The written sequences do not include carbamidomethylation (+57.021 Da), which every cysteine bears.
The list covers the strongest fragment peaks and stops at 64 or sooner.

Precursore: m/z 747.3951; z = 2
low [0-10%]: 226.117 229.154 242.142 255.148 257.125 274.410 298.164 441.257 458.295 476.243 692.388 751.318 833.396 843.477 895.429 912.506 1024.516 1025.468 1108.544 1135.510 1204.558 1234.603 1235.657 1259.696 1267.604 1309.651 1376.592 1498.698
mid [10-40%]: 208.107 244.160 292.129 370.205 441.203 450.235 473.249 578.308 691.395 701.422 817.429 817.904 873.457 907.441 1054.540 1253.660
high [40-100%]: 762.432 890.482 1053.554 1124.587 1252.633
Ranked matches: {"LQQAYQALQFQR": 0.99}
Modified residues: none
Formula: C67H104N20O19
Error: -2.0 ppm
Matched intensity: 53%
Bond coverage: 7 of 11
Precursor neutral mass: 1492.776 Da
Order not fixed by the main ion series: L1-Q2, Q9-R12
What each peak is: internal QQ at 257.125, internal YQ at 292.129, b3 at 370.205, y4 at 578.308, y5 at 691.395, y6 at 762.432, y7-17 at 873.457, y7 at 890.482, y8 at 1053.554, y9 at 1124.587, y10 at 1252.633

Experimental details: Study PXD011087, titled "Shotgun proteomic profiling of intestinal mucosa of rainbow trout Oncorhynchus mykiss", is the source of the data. Taxonomy: Oncorhynchus mykiss. The sample: material: posterior intestinal mucosa; treatment: Yersinia ruckeri biotype 2 (A7959-11) bath exposure; time: 3 days post exposure; extract: FASP tryptic digest. Digest: trypsin. Spectra were acquired on TripleTOF 5600.